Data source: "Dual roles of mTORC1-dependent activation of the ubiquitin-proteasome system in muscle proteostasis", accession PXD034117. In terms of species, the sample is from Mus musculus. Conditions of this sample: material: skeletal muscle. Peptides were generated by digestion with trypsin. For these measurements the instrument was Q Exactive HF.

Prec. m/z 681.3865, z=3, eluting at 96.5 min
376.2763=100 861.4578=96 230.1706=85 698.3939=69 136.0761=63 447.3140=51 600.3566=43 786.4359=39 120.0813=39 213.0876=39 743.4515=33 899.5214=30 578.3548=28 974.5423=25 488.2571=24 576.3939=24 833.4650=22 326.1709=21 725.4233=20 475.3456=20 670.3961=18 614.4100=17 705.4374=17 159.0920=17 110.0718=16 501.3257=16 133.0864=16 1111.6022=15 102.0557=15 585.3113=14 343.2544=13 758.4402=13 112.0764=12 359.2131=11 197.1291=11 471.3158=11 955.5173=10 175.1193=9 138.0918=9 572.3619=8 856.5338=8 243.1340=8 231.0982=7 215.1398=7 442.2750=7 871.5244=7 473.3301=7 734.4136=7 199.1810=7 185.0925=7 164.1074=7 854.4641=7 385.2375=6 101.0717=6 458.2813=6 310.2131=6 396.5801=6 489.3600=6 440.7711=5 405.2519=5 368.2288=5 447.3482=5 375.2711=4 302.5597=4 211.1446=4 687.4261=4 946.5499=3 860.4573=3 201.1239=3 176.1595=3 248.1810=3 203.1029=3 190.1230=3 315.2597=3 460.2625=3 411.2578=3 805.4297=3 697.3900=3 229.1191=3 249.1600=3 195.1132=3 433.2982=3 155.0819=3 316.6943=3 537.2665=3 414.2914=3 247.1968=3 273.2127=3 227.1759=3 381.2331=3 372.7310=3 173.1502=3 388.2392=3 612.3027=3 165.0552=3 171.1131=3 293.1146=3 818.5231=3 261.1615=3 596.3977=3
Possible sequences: {"[TMT6plex]-EEPIYIITEFMAK[TMT6plex]": "99%"}
Modifications: a TMT 6/10/11-plex tag on the N-terminus and a TMT 6/10/11-plex tag on K13; Molecular formula: C90[13C]8H154N16[15N]2O26S; Calculated mass: 2041.1211 Da; Precursor mass error: +8.1 ppm; Protein match: Tyrosine-protein kinase Lyn (Lyn, P25911); Protein's organism: Mus musculus
Assigned peaks:
- immonium E, 102.0557
- immonium F, 120.0813
- immonium Y, 136.0761
- int(IT-H2O), 197.1291
- int(II-CO), 199.1810
- int(TE-CO), 203.1029
- int(PI), 211.1446
- int(TE-H2O), 213.0876
- int(IT), 215.1398
- int(II), 227.1759
- cleaved tag, 230.1706
- int(TE), 231.0982
- b1, 359.2131
- y1, 376.2763
- y2, 447.3140
- a2, 460.2625
- b2, 488.2571
- y3, 578.3548
- b3, 585.3113
- a4, 670.3961
- b4, 698.3939
- y4, 725.4233
- y12-H2O^2+, 833.4650
- y5, 854.4641
- b5, 861.4578
- a6, 946.5499
- y6, 955.5173
- b6, 974.5423